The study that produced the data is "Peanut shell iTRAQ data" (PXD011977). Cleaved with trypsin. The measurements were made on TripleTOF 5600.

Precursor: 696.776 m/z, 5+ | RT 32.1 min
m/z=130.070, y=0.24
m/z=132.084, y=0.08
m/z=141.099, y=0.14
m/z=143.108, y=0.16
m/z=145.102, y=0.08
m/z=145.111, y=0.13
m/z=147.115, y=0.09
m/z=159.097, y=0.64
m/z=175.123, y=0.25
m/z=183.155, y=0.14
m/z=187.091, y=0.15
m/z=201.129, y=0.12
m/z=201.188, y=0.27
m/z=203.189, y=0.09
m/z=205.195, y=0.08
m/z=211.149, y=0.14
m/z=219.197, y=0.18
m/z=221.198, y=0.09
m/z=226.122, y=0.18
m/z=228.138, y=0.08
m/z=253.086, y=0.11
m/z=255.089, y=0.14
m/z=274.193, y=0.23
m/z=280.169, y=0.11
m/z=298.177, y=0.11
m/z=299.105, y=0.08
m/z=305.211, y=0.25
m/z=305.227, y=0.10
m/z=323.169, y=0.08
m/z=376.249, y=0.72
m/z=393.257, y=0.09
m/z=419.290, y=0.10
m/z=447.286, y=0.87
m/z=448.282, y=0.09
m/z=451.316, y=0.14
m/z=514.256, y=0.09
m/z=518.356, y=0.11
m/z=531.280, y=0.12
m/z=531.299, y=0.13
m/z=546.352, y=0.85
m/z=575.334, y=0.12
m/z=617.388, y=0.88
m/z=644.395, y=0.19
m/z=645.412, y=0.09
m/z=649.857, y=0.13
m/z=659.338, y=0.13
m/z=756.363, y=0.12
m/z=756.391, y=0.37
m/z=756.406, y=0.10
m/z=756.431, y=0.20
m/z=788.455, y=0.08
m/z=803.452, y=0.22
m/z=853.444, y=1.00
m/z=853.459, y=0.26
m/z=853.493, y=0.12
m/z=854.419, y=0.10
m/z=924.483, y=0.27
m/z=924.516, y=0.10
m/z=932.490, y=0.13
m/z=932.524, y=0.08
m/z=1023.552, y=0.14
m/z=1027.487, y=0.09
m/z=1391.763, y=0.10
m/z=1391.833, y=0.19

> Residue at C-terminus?
Arginine [R].

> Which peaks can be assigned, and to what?
531.280: y5
659.338: y6
756.406: y7
853.459: y8
924.483: y9
1023.552: y10
376.249: b1
447.286: b2
546.352: b3
617.388: b4
803.452: b5
932.524: b6
788.455: b9^2
514.256: y5-NH3
419.290: a2
518.356: a3
323.169: int(PPQ)
305.211: whole tag

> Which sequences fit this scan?
[iTRAQ8plex]-AAVAWEPNK[iTRAQ8plex]PLSIEDVQVAPPQAGEVR
Match confidence: 99%

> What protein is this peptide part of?
S-(hydroxymethyl)glutathione dehydrogenase (Ahy_A06g027814, A0A445CPZ0), residues 12 to 38; the same sequence is also encoded elsewhere (other genes: 1).

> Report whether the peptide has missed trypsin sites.
None present.